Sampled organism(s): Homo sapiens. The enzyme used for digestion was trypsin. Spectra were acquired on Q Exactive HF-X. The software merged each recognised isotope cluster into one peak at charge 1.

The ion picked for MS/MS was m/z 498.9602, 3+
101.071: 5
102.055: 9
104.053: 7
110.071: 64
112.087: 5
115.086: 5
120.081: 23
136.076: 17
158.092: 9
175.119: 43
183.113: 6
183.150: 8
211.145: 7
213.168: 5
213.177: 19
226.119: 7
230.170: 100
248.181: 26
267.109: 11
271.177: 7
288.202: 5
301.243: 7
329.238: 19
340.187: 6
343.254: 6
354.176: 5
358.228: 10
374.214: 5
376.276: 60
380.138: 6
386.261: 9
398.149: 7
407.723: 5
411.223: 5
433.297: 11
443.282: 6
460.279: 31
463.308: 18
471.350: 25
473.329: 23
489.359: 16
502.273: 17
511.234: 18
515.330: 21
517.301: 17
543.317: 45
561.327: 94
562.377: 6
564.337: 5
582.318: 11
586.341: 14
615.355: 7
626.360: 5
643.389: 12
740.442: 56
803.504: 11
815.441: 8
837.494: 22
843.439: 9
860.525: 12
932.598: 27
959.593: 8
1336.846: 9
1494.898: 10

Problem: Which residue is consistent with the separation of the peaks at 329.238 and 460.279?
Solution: A difference of 131.041 is observed; it matches methionine (M), residue mass 131.040.

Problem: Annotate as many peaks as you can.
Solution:
101.071  imm Q
104.053  imm M
112.087  imm R-17
158.092  y(1)-17
175.119  y(1)
230.170  cleaved tag
271.177  y(2)-17
288.202  y(2)
301.243  a(1)
329.238  b(1)
354.176  internal-PQGA
460.279  b(2)
515.330  y(5)
543.317  b(3)-18
561.327  b(3)
626.360  y(6)-17
643.389  y(6)
740.442  y(7)
837.494  y(8)

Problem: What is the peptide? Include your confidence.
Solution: {"[TMT6plex]-VMTPPPQGAVIR": "firm"}

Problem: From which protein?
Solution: Tumor protein 63 (TP63, Q9H3D4), residues 215 to 226.

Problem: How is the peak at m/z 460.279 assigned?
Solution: The peak at m/z 460.279 is the ion b(2), which here means the first 2 residues (VM), charge 1+.

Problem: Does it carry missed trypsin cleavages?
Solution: Zero.